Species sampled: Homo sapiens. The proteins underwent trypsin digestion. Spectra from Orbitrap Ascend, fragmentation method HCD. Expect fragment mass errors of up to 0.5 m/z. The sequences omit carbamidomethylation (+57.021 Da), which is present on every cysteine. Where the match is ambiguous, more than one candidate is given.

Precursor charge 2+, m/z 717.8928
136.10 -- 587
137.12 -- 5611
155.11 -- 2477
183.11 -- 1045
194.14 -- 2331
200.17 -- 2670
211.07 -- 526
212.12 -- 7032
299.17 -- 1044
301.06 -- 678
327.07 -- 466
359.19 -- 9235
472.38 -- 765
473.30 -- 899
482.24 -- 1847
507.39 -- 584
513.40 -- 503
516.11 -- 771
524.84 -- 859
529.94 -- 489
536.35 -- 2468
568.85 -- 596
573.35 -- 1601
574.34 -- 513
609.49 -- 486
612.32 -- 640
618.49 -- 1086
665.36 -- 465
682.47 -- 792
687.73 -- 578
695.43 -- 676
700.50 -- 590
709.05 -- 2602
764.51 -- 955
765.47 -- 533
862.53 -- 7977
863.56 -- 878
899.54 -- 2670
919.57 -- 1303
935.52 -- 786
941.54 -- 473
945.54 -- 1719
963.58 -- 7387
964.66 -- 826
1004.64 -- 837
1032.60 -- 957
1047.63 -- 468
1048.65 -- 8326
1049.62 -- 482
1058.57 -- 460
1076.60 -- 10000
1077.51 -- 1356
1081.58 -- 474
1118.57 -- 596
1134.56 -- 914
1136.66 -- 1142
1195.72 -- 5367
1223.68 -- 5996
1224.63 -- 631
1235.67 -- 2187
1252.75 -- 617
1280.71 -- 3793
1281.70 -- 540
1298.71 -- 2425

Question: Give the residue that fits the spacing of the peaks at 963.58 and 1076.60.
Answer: Gap 113.02: leucine or isoleucine (L/I), residue mass 113.08.

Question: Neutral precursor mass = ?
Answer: Neutral mass: 1433.771 Da; formula: (m/z − 1.00728) × 2.

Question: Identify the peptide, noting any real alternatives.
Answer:
* AQVAR(+10.01)PGGDTIFGK(+8.01) - 99%

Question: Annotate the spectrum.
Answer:
1076.60 → b11
359.19 → y3
1048.65 → a11 or y10-17
862.53 → b9
963.58 → b10
212.12 → y2
1223.68 → b12
137.12 → y1-18
1195.72 → a12
1280.71 → b13
200.17 → b2
899.54 → y9
709.05 → parent-18^2+
155.11 → y1
536.35 → b5
194.14 → y2-18
1235.67 → y12
482.24 → b10^2+
945.54 → b10-18
573.35 → y5
1077.51 → b11 13C
1136.66 → y11
618.49 → y12^2+
183.11 → b2-17
299.17 → b3
863.56 → b9 13C
964.66 → b10 13C
682.47 → y13^2+
935.52 → a10
472.38 → y4
612.32 → b12^2+
1224.63 → b12 13C
1252.75 → a13
568.85 → y11^2+
1118.57 → y11-18
1281.70 → b13 13C
574.34 → y5 13C
609.49 → y12-18^2+
1047.63 → y10-18
1058.57 → b11-18